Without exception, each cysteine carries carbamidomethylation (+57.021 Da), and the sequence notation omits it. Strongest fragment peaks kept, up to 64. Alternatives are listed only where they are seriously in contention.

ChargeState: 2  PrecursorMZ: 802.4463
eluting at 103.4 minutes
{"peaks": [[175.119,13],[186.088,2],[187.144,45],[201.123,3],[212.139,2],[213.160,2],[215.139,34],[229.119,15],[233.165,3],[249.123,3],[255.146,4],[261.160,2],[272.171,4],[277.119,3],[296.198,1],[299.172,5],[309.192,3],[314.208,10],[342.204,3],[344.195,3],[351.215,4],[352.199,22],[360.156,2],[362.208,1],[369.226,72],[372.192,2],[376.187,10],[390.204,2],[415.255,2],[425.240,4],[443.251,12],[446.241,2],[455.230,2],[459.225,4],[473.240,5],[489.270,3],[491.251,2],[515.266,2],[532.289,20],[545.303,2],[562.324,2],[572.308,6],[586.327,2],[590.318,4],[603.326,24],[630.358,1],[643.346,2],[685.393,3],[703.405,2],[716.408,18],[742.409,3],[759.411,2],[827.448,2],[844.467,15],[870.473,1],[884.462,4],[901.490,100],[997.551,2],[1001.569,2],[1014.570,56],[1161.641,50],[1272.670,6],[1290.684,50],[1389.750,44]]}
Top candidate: TIVEFLGQIAYPPR
How sure: 0.99
Modified residues: none | Molecular formula: C76H118N18O20 | Calculated monoisotopic mass: 1602.8770 Da | Precursor error: +0.7 ppm | Intensity explained: 96% | Cleavages seen: 12 of 13 | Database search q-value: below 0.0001 | Protein: Cytosol aminopeptidase (g.22071, A0A1B6F9Z0) | Position in protein: 527-540 | Residues the ladder does not order: T1-I2
Peak identities: 175.12 [y1], 272.17 [y2], 369.23 [y3], 532.29 [y4], 603.33 [y5], 716.41 [y6], 844.47 [y7], 901.49 [y8], 1014.57 [y9], 1161.64 [y10], 1290.68 [y11], 1389.75 [y12], 215.14 [b2], 314.21 [b3], 443.25 [b4], 590.32 [b5], 703.41 [b6], 1001.57 [b9], 255.15 [y2-17], 351.22 [y3-18], 352.20 [y3-17], 515.27 [y4-17], 827.45 [y7-17], 884.46 [y8-17], 997.55 [y9-17], 1272.67 [y11-18], 296.20 [b3-18], 425.24 [b4-18], 572.31 [b5-18], 685.39 [b6-18], 742.41 [b7-18], 870.47 [b8-18], 187.14 [a2], 415.26 [a4], 562.32 [a5], 186.09 [int. GQ], 201.12 [int. VE-28], 213.16 [int. IV], 229.12 [int. VE], 233.17 [int. FL-28], 249.12 [int. EF-28], 261.16 [int. FL], 277.12 [int. EF], 299.17 [int. LGQ], 342.20 [int. IVE], 372.19 [int. EFL-18], 376.19 [int. VEF], 390.20 [int. EFL], 446.24 [int. FLGQ], 489.27 [int. IVEF]

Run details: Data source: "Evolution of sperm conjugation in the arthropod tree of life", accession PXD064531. Protease used: trypsin. The spectra were recorded on Orbitrap Fusion Lumos.